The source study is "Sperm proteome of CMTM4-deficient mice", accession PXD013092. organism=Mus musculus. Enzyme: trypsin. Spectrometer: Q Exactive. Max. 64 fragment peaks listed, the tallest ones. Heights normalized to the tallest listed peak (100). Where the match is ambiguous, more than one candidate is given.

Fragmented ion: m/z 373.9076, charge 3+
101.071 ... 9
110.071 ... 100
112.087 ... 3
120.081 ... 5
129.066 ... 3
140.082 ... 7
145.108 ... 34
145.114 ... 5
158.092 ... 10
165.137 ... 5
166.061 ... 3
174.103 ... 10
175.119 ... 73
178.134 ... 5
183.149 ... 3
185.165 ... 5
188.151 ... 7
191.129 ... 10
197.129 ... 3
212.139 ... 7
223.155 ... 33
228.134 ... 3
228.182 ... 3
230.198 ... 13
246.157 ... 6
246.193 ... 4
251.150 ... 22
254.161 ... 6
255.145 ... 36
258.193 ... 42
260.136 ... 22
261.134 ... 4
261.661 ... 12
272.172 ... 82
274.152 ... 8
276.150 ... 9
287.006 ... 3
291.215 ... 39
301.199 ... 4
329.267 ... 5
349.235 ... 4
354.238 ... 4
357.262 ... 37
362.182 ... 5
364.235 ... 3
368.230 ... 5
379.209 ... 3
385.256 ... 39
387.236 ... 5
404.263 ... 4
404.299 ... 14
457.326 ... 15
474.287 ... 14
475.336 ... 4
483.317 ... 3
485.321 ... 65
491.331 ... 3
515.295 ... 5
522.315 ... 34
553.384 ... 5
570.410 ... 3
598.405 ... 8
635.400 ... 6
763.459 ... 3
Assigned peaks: 175.119 -> y1, 272.172 -> y2, 385.256 -> y3, 522.315 -> y4, 261.661 -> y4 2+, 635.400 -> y5, 763.459 -> y6, 258.193 -> b1, 357.262 -> b2, 485.321 -> b3, 598.405 -> b4, 158.092 -> y1-NH3, 254.161 -> y2-H2O, 255.145 -> y2-NH3, 230.198 -> a1, 329.267 -> a2, 457.326 -> a3, 570.410 -> a4, 223.155 -> int(IH-CO), 228.134 -> int(VQ), 251.150 -> int(IH), 364.235 -> int(IHI), 379.209 -> int(QIH), 101.071 -> Q immonium, 110.071 -> H immonium, 112.087 -> R-NH3 immonium, 145.108 -> intact tag
Match: (itraq4)-LVQIHIPR, probability 99%
Modifications: an iTRAQ 4-plex tag on the N-terminus; Molecular formula: C49[13C]3H90N15[15N]O11; Matched intensity: 73%; Protein: Alpha-1-antitrypsin 1-2 (Serpina1b, P22599); Residues: 301-308; Species: Mus musculus; Residues whose order the peaks leave open: none